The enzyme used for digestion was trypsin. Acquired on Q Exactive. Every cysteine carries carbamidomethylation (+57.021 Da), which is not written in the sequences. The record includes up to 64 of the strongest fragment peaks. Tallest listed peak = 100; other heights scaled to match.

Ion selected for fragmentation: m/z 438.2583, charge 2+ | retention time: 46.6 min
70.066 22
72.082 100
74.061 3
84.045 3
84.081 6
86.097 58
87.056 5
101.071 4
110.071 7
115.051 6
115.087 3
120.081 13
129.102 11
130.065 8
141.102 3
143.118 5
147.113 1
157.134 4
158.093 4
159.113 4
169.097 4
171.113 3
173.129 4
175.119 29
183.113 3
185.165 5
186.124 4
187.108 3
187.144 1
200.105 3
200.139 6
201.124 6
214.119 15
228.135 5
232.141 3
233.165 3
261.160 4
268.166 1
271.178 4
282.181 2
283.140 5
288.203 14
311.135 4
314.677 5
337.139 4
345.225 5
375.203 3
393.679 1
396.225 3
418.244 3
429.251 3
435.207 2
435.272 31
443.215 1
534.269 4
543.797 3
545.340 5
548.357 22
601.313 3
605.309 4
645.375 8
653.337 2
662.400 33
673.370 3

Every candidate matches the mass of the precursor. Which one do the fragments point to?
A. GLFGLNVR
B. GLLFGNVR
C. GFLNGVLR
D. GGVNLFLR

D, namely GGVNLFLR. Matched b and y ion counts: 3 for A, 2 for B, 2 for C and 7 for D.

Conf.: 0.99
Peaks accounted for: 72.08 = imm. V | 86.10 = imm. L/I | 662.40 = y5 | 435.27 = y3 | 175.12 = y1 | 548.36 = y4 | 214.12 = b3 | 288.20 = y2 | 120.08 = imm. F | 645.38 = y5-NH3 | 200.14 = internal NL-CO | 115.05 = b2 | 87.06 = a2 | 228.14 = internal NL | 186.12 = a3 | 311.14 = b4-NH3 | 271.18 = y2-NH3 | 158.09 = y1-NH3 | 261.16 = internal LF | 233.17 = internal LF-CO | 418.24 = y3-NH3 | 375.20 = internal NLF | 429.25 = precursor-H2O 2+